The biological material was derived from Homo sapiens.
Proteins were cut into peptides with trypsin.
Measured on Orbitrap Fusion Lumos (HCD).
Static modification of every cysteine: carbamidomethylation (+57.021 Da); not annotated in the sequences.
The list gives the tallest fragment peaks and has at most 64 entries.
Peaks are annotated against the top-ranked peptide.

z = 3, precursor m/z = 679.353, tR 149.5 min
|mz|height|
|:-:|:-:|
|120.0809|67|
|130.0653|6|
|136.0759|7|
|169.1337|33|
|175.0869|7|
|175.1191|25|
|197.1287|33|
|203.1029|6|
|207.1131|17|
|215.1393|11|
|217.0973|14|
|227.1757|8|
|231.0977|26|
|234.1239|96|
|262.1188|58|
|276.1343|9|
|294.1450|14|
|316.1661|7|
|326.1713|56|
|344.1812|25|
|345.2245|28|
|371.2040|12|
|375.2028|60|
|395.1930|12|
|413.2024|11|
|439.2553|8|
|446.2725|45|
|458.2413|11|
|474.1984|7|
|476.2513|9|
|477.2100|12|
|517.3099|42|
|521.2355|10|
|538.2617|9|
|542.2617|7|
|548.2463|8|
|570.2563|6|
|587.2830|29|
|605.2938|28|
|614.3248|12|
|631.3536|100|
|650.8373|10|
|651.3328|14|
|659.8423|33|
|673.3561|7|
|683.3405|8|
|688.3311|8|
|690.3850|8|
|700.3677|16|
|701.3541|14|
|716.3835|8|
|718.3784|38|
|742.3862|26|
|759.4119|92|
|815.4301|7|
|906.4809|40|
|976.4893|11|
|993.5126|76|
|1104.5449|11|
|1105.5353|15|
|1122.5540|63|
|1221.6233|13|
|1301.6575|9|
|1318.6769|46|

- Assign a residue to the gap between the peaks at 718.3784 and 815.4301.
  A difference of 97.0517 is observed; it matches proline (P), residue mass 97.0528.

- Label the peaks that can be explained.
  {"y1+": 175.1191, "y3+": 345.2245, "y4+": 446.2725, "y5+": 517.3099, "y6+": 631.3536, "y7+": 759.4119, "y8+": 906.4809, "y9+": 993.5126, "y10+": 1122.5540, "y11+": 1221.6233, "y12+": 1318.6769, "y12++": 659.8423, "y13++": 716.3835, "b2+": 262.1188, "b3+": 375.2028, "b4+": 476.2513, "b5+": 605.2938, "b6+": 718.3784, "b7+": 815.4301, "y6-NH3+": 614.3248, "y7-NH3+": 742.3862, "y7-H2O++": 371.2040, "y9-NH3+": 976.4893, "y10-H2O+": 1104.5449, "y10-NH3+": 1105.5353, "y12-NH3+": 1301.6575, "y12-H2O++": 650.8373, "y12-NH3++": 651.3328, "b4-H2O+": 458.2413, "b5-H2O+": 587.2830, "b6-H2O+": 700.3677, "b6-NH3+": 701.3541, "a2+": 234.1239, "a6+": 690.3850, "parent-H2O+++": 673.3561, "internal PV-CO": 169.1337, "internal PV": 197.1287, "internal TE-CO": 203.1029, "internal IT": 215.1393, "internal TE": 231.0977, "internal FQ": 276.1343, "internal PVE": 326.1713, "internal ITE": 344.1812, "internal PVES": 413.2024, "internal ELPV": 439.2553, "internal SFQN": 477.2100, "internal PVESFQ": 688.3311, "Imm-F": 120.0809}

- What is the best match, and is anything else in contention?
  NFITELPVESFQNATGLR
Certainty: 0.99

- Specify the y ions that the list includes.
  y1, y3, y4, y5, y6, y7, y8, y9, y10, y11, y12 and y13.

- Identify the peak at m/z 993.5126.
  That's y9+ at m/z 993.5126, in other words the last 9 residues (SFQNATGLR), charge 1+.

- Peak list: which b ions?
  b2, b3, b4, b5, b6 and b7.